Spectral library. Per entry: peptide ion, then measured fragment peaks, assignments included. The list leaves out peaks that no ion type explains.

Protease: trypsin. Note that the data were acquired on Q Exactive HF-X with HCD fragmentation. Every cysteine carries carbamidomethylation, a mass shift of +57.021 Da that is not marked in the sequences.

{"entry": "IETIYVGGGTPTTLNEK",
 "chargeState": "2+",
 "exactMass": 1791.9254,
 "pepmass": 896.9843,
 "mz_array": [129.104, 136.077, 147.115, 215.142, 235.147, 243.137, 249.163, 263.143, 277.159, 300.160, 326.176, 344.186, 360.197, 376.228, 378.208, 390.203, 429.278, 439.261, 457.273, 477.276, 503.290, 507.252, 592.344, 602.328, 604.337, 620.338, 701.394, 719.409, 802.442, 903.493, 960.517, 999.515, 1017.534, 1056.541, 1074.557, 1155.611, 1173.626, 1336.691, 1449.781],
 "intensity_array": [3, 8, 4, 15, 5, 25, 3, 4, 9, 4, 39, 44, 3, 5, 13, 13, 7, 16, 10, 5, 6, 13, 6, 8, 6, 9, 7, 3, 34, 5, 10, 6, 20, 7, 100, 3, 40, 35, 4],
 "annotation": ["y1-H2O", "immonium Y", "y1", "a2", "int(YV-CO)", "b2", "int(IY-CO)", "int(YV)", "int(IY)", "int(TPT)", "b3-H2O", "b3", "int(TIY-H2O)", "int(IYV)", "int(TIY)", "y3", "a4", "b4-H2O", "b4", "int(TIYV)", "y4", "int(ETIY)", "a5", "b5-H2O", "y5", "b5", "b6-H2O", "b6", "y7", "y8", "y9", "y10-H2O", "y10", "y11-H2O", "y11", "y12-H2O", "y12", "y13", "y14"]}
Certainty: very high, 99%